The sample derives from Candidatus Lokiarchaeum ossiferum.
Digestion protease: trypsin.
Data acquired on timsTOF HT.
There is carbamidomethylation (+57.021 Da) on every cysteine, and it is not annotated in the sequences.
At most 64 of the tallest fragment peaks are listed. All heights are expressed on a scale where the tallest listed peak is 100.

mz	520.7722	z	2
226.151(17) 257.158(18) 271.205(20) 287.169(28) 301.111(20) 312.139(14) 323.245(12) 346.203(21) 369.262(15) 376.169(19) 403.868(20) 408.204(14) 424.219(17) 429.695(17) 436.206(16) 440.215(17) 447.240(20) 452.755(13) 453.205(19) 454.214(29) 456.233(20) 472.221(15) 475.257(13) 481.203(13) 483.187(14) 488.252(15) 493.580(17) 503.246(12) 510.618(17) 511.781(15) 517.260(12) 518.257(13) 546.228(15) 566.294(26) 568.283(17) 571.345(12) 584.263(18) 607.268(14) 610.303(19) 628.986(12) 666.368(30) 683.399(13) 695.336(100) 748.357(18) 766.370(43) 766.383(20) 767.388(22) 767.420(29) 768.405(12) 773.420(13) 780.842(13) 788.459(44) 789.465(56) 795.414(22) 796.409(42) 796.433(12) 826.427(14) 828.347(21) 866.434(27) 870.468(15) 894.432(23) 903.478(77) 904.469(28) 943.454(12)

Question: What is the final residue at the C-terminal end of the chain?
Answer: That is lysine (K).

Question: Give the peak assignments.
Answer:
b6	695.336
y8	903.478
y7	788.459
b7	766.370
a8	866.434
b5	566.294
b8	894.432
y3	346.203
b4	453.205
b7-H2O	748.357
y4	475.257
y6-H2O	683.399

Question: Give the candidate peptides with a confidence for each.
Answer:
1. HDSLLEAQK, confident

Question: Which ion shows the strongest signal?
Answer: m/z 695.336 = b6; the first 6 residues (HDSLLE), charge 1+.

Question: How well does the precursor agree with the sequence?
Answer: Error 0.0 ppm vs. calculated m/z 520.7722.

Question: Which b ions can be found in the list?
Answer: b4, b5, b6, b7 and b8.

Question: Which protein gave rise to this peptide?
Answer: Uncharacterized protein (NEF87_003582, A0ABY6HUU9), residues 305 to 313.